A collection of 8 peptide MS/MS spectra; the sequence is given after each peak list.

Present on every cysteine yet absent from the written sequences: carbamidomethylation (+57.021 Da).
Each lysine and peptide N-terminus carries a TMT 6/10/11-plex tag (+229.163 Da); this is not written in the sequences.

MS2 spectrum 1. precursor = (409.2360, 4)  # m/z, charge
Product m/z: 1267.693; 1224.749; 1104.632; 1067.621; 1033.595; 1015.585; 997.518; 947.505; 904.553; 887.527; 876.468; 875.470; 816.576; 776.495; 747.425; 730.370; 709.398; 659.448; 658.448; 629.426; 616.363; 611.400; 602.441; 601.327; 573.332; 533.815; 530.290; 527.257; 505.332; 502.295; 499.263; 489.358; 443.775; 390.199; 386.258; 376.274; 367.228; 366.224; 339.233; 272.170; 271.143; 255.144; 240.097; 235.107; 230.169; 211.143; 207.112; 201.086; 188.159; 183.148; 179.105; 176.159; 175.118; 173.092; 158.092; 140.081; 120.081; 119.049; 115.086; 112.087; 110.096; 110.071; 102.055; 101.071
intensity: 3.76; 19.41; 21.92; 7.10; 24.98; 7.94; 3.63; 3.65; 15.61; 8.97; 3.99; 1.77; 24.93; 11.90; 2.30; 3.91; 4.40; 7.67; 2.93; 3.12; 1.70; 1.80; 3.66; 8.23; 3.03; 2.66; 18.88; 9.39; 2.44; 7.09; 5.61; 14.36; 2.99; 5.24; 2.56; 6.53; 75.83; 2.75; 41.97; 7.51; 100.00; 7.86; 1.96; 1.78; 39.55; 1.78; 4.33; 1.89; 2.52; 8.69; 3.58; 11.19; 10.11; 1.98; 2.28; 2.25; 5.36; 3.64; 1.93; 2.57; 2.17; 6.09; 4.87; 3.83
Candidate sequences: {"HYAEQFKPR": 0.99}
Modified residues: only the fixed ones; Elemental formula: C70[13C]8H118N18[15N]2O18; Mass error: +0.4 ppm; Share of listed intensity explained: 56%; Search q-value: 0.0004; Precursor neutral mass: 1632.915 Da; Order not fixed by the main ion series: none
Annotated peaks: 367.228 is b1, 339.233 is a1, 230.169 is cleaved tag, 1033.595 is y6, 1104.632 is y7, 530.290 is b2, 904.553 is y5, 776.495 is y4, 175.118 is y1, 887.527 is y5-NH3, 601.327 is b3, 1015.585 is y6-H2O, 255.144 is y2-NH3, 272.170 is y2, 502.295 is a2, 110.071 is immonium H, 120.081 is immonium F, 102.055 is immonium E, 207.112 is internal-YA-CO, 730.370 is b4, 101.071 is immonium Q, 1267.693 is y8, 629.426 is y3, 573.332 is a3, 112.087 is immonium R-NH3, 505.332 is internal-FK, 158.092 is y1-NH3, 173.092 is internal-AE-CO, 201.086 is internal-AE, 235.107 is internal-YA

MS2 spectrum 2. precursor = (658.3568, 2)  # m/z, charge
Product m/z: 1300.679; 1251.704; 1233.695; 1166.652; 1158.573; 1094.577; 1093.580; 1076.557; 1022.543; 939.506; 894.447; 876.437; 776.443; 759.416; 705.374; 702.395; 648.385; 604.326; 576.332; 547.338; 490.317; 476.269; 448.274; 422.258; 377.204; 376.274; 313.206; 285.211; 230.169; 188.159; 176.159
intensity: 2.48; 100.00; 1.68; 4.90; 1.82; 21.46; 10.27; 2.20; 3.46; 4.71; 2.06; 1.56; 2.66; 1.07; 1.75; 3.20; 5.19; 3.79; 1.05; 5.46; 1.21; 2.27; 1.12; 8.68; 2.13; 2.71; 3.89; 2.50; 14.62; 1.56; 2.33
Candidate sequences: {"M(ox)YQTGNK": 0.90}
Modified residues: oxidation on M1; Elemental formula: C51[13C]8H96N12[15N]2O17S; Mass error: -1.3 ppm; Share of listed intensity explained: 22%; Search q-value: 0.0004; Precursor neutral mass: 1314.699 Da; Order not fixed by the main ion series: none
Annotated peaks: 230.169 is cleaved tag, 547.338 is y3, 648.385 is y4, 939.506 is y6, 604.326 is b3-CH4SO, 376.274 is y1, 776.443 is y5, 476.269 is b2-CH4SO, 377.204 is b1, 705.374 is b4-CH4SO, 876.437 is b6-CH4SO, 490.317 is y2, 759.416 is y5-NH3

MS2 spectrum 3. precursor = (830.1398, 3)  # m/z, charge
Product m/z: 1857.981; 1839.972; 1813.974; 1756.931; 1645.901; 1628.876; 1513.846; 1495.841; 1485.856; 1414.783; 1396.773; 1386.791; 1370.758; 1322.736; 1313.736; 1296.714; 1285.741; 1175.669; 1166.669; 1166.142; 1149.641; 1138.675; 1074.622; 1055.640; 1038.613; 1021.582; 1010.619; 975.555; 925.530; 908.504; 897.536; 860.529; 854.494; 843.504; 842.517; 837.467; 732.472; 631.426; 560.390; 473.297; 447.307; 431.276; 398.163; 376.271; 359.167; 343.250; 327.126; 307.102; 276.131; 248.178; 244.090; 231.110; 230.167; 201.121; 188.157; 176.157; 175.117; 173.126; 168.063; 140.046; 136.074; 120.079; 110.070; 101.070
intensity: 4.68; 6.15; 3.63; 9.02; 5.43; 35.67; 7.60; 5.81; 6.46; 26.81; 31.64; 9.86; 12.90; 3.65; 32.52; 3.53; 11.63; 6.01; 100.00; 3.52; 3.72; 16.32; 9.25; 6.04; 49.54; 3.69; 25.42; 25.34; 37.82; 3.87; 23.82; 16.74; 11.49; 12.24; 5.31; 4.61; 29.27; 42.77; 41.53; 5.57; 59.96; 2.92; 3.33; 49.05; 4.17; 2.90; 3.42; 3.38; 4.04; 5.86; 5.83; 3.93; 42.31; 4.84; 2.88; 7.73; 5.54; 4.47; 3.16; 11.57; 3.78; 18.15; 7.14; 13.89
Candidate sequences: {"SRPAVNAIQFTVDQTALAK": 0.99}
Modified residues: only the fixed ones; Elemental formula: C105[13C]8H188N28[15N]2O32; Mass error: -9.6 ppm; Share of listed intensity explained: 89%; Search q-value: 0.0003; Precursor neutral mass: 2487.398 Da; Order not fixed by the main ion series: S1-R2, P3-N6
Annotated peaks: 1166.669 is b9, 447.307 is y2, 1038.613 is b8, 376.271 is y1, 631.426 is y4, 230.167 is cleaved tag, 560.390 is y3, 925.530 is b7, 1628.876 is b13, 1313.736 is b10, 1396.773 is b11-H2O, 732.472 is y5, 1414.783 is b11, 1010.619 is a8, 975.555 is y7, 897.536 is a7, 120.079 is immonium F, 860.529 is y6, 1138.675 is a9, 101.070 is immonium Q, 843.504 is y6-NH3, 1285.741 is a10, 854.494 is b6, 1386.791 is a11, 1074.622 is y8, 1756.931 is b14, 1513.846 is b12, 1485.856 is a12, 1839.972 is b15-H2O, 1175.669 is y9, 244.090 is internal-DQ, 1495.841 is b12-H2O, 473.297 is b2, 842.517 is y6-H2O, 201.121 is internal-TV, 1857.981 is b15, 837.467 is b6-NH3, 173.126 is internal-TV-CO, 276.131 is internal-QF, 908.504 is b7-NH3, 1149.641 is b9-NH3, 1021.582 is b8-NH3, 1322.736 is y10, 1296.714 is b10-NH3

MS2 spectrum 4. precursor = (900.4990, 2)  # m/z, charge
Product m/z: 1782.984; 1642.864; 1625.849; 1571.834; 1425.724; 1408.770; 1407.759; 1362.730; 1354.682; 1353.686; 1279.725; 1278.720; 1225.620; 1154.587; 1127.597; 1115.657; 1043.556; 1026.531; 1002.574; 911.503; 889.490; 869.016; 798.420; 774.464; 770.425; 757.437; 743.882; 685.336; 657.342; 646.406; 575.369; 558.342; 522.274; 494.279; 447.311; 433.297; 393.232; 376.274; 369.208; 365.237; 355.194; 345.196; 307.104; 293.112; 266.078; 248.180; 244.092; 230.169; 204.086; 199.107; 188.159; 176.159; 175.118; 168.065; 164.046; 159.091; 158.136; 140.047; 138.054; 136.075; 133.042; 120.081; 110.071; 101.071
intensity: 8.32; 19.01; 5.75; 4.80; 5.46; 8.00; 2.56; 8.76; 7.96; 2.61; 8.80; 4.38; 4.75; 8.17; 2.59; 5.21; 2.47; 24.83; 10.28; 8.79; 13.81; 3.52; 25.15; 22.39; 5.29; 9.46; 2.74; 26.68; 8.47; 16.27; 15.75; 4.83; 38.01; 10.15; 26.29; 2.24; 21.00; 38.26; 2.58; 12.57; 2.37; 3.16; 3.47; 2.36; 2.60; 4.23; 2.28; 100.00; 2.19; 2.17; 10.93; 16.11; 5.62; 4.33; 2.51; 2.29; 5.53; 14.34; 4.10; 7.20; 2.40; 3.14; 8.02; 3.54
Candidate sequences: {"YEYLLDQAQAK": 0.99}
Modified residues: only the fixed ones; Elemental formula: C77[13C]8H132N16[15N]2O24; Mass error: -2.0 ppm; Share of listed intensity explained: 71%; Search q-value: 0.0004; Precursor neutral mass: 1798.983 Da; Order not fixed by the main ion series: none
Annotated peaks: 230.169 is cleaved tag, 376.274 is y1, 522.274 is b2, 685.336 is b3, 447.311 is y2, 798.420 is b4, 1026.531 is b6, 774.464 is y5, 393.232 is b1, 646.406 is y4, 575.369 is y3, 889.490 is y6, 365.237 is a1, 1002.574 is y7, 494.279 is a2, 757.437 is y5-NH3, 911.503 is b5, 657.342 is a3, 1154.587 is b7, 136.075 is immonium Y, 770.425 is a4, 1115.657 is y8, 1225.620 is b8, 1278.720 is y9, 101.071 is immonium Q, 1353.686 is b9, 1407.759 is y10, 293.112 is internal-EY, 244.092 is internal-DQ

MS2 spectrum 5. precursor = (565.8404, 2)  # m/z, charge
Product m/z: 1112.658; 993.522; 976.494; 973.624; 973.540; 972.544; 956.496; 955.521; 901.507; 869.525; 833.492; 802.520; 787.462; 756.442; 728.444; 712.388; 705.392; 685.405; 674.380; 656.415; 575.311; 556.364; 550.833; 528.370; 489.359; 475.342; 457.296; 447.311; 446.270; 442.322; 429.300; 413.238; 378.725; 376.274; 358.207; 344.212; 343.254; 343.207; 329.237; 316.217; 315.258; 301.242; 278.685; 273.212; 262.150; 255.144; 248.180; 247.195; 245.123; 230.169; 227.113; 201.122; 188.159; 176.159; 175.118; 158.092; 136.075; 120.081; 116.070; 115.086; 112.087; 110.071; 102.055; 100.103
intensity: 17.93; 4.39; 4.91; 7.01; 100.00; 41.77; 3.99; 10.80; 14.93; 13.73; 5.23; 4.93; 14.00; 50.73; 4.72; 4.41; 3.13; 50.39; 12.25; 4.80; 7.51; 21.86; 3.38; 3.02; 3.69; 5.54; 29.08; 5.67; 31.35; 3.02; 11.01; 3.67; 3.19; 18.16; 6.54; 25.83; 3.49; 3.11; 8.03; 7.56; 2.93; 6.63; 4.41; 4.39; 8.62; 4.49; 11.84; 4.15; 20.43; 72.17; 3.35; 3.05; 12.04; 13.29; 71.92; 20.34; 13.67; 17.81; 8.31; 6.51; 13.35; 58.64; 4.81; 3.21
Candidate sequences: {"NLVEALSR": 0.99}
Modified residues: only the fixed ones; Elemental formula: C46[13C]4H88N13[15N]O15; Mass error: +0.4 ppm; Share of listed intensity explained: 52%; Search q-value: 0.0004; Precursor neutral mass: 1129.666 Da; Order not fixed by the main ion series: none
Annotated peaks: 230.169 is cleaved tag, 175.118 is y1, 756.442 is b5, 685.405 is b4, 446.270 is y4, 457.296 is b2, 344.212 is b1, 556.364 is b3, 245.123 is y2-NH3, 158.092 is y1-NH3, 787.462 is y7, 869.525 is b6, 112.087 is immonium R-NH3, 674.380 is y6, 429.300 is a2, 262.150 is y2, 316.217 is a1, 575.311 is y5, 358.207 is y3-NH3, 102.055 is immonium E, 728.444 is a5, 413.238 is internal-LVEA, 201.122 is internal-LS, 528.370 is a3

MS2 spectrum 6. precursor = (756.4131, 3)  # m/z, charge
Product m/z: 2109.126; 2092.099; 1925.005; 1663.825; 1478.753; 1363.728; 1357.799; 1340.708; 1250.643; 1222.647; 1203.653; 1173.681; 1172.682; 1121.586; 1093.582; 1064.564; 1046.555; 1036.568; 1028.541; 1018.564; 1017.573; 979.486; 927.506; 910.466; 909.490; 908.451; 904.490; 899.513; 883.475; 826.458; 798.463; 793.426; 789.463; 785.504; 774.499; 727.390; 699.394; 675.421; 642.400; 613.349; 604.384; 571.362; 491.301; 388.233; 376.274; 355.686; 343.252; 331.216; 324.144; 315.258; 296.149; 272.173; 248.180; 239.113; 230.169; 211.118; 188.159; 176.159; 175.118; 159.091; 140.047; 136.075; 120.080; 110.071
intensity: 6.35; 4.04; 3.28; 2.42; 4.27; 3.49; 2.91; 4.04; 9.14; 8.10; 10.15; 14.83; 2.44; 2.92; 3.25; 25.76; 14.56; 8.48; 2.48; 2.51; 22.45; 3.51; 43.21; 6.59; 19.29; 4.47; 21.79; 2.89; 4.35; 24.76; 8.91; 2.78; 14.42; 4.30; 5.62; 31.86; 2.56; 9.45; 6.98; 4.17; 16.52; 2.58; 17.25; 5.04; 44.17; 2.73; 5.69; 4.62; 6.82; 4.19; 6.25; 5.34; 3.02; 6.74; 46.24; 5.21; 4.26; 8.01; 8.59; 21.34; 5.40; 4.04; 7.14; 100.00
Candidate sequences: {"TGPQNVTHWLDNALDK": 0.99}
Modified residues: only the fixed ones; Elemental formula: C95[13C]8H161N25[15N]2O30; Mass error: +2.8 ppm; Share of listed intensity explained: 79%; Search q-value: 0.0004; Precursor neutral mass: 2266.217 Da; Order not fixed by the main ion series: G2-Q4
Annotated peaks: 110.071 is immonium H, 230.169 is cleaved tag, 376.274 is y1, 927.506 is b7, 727.390 is b5, 1064.564 is b8, 826.458 is b6, 1017.573 is y7, 904.490 is y6, 159.091 is immonium W, 909.490 is b7-H2O, 491.301 is y2, 604.384 is y3, 1046.555 is b8-H2O, 789.463 is y5, 1203.653 is y8, 675.421 is y4, 1250.643 is b9, 798.463 is a6, 1036.568 is a8, 1222.647 is a9, 324.144 is internal-HW, 239.113 is internal-TH, 296.149 is internal-HW-CO, 211.118 is internal-TH-CO, 331.216 is b1, 1478.753 is b11, 613.349 is b4, 1340.708 is y9, 1363.728 is b10, 899.513 is a7, 699.394 is a5, 1663.825 is b13

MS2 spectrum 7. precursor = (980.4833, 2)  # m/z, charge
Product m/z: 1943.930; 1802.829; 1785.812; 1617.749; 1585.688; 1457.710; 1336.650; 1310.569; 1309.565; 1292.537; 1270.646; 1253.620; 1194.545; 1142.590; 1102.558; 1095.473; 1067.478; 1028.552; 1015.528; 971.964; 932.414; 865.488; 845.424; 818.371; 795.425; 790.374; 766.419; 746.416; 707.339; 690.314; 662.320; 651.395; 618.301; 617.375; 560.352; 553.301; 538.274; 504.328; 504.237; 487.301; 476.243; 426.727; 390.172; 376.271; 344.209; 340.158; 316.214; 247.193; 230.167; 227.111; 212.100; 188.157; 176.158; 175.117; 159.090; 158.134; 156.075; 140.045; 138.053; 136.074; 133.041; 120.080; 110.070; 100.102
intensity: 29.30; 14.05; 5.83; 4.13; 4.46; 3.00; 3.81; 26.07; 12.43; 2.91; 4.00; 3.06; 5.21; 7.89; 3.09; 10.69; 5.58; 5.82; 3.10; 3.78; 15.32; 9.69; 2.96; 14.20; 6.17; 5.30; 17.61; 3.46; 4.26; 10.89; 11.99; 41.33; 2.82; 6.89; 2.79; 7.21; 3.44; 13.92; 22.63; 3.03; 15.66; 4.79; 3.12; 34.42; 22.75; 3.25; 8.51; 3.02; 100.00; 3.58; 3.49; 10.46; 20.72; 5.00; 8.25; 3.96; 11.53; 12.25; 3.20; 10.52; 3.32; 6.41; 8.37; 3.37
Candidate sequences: {"NCWQNYVDFQK": 0.99}
Modified residues: only the fixed ones; Elemental formula: C83[13C]8H132N20[15N]2O24S; Mass error: -9.9 ppm; Share of listed intensity explained: 65%; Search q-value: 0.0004; Precursor neutral mass: 1958.952 Da; Order not fixed by the main ion series: none
Annotated peaks: 230.167 is cleaved tag, 651.395 is y3, 376.271 is y1, 344.209 is b1, 504.237 is b2, 766.419 is y4, 476.243 is a2, 932.414 is b5, 818.371 is b4, 504.328 is y2, 1309.565 is b8, 662.320 is a3, 690.314 is b3, 1095.473 is b6, 136.074 is immonium Y, 865.488 is y5, 316.214 is a1, 159.090 is immonium W, 1142.590 is y7, 120.080 is immonium F, 1028.552 is y6, 1067.478 is a6, 790.374 is a4, 1194.545 is b7, 1270.646 is y8, 971.964 is p-NH3(2+), 133.041 is immonium C(cam), 1253.620 is y8-NH3, 487.301 is y2-NH3, 1292.537 is b8-NH3

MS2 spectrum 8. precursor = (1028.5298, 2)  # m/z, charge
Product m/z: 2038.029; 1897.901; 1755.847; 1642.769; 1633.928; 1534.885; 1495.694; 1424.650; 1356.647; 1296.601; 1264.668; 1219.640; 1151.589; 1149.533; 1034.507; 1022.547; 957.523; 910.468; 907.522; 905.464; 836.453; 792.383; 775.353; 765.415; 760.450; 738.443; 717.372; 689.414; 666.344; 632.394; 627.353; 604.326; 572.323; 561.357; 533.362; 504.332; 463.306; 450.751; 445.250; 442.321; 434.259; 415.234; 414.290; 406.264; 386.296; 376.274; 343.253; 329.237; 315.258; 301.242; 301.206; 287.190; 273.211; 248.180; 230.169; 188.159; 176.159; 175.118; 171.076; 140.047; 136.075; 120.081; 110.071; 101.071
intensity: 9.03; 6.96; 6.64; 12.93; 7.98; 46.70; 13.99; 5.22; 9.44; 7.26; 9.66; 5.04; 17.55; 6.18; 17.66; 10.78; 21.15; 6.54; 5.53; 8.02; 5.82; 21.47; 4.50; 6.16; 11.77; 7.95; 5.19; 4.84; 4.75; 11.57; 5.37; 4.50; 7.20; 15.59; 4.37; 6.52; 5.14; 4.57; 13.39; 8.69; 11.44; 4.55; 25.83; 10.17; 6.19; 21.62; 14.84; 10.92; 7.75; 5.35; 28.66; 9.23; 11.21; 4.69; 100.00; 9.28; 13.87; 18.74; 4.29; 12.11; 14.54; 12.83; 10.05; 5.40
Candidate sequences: {"ALFAQFDEIPSSSTGTR": 0.99}
Modified residues: only the fixed ones; Elemental formula: C88[13C]4H143N22[15N]O30; Mass error: -1.2 ppm; Share of listed intensity explained: 52%; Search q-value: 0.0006; Precursor neutral mass: 2055.045 Da; Order not fixed by the main ion series: P10-T16
Annotated peaks: 230.169 is cleaved tag, 301.206 is b1, 414.290 is b2, 792.383 is y8, 175.118 is y1, 1034.507 is y10, 1151.589 is b8, 561.357 is b3, 1495.694 is y14, 1642.769 is y15, 120.081 is immonium F, 760.450 is b5, 632.394 is b4, 273.211 is a1, 1022.547 is b7, 1264.668 is b9, 905.464 is y9, 1296.601 is y12, 1755.847 is y16, 386.296 is a2, 1149.533 is y11, 907.522 is b6, 101.071 is immonium Q, 1424.650 is y13, 775.353 is y8-NH3, 533.362 is a3

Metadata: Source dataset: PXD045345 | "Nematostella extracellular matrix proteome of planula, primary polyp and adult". Sample source (organism): Nematostella vectensis. The protease here was trypsin. Recorded on Q Exactive.